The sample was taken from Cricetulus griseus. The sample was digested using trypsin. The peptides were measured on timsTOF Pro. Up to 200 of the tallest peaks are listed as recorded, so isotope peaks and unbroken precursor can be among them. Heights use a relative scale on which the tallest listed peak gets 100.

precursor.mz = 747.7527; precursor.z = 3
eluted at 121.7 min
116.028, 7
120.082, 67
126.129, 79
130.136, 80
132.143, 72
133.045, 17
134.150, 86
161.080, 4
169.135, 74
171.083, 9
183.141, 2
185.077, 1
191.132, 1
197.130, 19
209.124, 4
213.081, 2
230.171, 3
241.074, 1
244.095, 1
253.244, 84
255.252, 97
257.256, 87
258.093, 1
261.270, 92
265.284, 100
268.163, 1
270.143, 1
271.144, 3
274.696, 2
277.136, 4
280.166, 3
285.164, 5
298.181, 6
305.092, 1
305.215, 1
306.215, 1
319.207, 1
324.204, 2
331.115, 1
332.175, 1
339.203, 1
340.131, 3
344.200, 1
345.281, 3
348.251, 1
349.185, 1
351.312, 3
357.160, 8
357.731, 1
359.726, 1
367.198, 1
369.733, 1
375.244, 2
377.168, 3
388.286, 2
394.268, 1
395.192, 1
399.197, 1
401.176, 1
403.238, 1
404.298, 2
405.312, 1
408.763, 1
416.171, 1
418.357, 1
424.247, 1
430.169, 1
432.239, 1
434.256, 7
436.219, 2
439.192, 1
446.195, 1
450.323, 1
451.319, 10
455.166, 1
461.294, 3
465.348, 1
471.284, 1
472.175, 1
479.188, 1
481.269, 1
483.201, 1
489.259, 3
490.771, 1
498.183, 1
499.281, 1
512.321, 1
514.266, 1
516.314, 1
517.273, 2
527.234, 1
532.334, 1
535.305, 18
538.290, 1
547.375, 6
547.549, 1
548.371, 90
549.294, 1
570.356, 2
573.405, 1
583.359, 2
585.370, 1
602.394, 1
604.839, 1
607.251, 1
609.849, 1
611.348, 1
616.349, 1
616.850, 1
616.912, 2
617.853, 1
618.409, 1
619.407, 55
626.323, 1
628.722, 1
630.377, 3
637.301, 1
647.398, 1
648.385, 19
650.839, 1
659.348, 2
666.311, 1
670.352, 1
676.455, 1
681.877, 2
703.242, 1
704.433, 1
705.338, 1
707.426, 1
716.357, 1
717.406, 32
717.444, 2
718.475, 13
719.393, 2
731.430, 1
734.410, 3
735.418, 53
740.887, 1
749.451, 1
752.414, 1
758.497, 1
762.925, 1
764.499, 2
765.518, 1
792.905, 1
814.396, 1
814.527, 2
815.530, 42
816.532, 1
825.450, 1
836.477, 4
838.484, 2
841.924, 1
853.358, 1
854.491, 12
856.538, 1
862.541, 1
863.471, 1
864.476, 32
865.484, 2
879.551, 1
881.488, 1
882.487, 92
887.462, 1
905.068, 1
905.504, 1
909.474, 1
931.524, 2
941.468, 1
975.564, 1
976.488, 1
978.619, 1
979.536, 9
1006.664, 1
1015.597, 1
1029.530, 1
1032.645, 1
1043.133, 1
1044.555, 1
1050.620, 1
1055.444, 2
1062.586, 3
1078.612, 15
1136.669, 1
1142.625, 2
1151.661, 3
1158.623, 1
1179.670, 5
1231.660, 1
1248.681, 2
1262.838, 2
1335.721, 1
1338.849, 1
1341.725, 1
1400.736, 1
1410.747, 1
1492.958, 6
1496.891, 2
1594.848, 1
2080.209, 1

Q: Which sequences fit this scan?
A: [TMTpro]-ETISFPVTSC[Carbamidomethyl]PVAPK[TMTpro]
Match confidence: 99%

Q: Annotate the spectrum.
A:
m/z 882.49: b5+
m/z 548.37: y2+
m/z 134.15: reporter ion
m/z 130.14: reporter ion
m/z 126.13: reporter ion
m/z 169.14: int. PV-CO
m/z 132.14: reporter ion
m/z 120.08: immonium F
m/z 619.41: y3+
m/z 735.42: b4+
m/z 815.53: y5+
m/z 864.48: b5-H2O+
m/z 717.41: b4-H2O+
m/z 648.39: b3+
m/z 197.13: int. PV
m/z 535.31: b2+
m/z 1078.61: b7+
m/z 718.48: y4+
m/z 854.49: a5+
m/z 451.32: y1+
m/z 979.54: b6+
m/z 357.16: int. C[Carbamidomethyl]PV
m/z 434.26: b1+
m/z 1179.67: b8+
m/z 630.38: b3-H2O+
m/z 1151.66: a8+
m/z 1062.59: y7+
m/z 865.48: b5-H2O+ isotope
m/z 1248.68: b9-H2O+
m/z 707.43: a4+
m/z 975.56: y6+
m/z 305.22: whole tag
m/z 268.16: int. PVA
m/z 816.53: y5+ isotope
m/z 1050.62: a7+

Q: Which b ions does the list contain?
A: b1, b2, b3, b4, b5, b6, b7 and b8.

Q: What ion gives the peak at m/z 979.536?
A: The peak at m/z 979.536 belongs to b6+, i.e. the first 6 residues (ETISFP), charge 1+.

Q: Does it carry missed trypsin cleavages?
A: The peptide contains none.

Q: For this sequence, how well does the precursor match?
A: The expected m/z is 747.7530, making the error -0.4 ppm.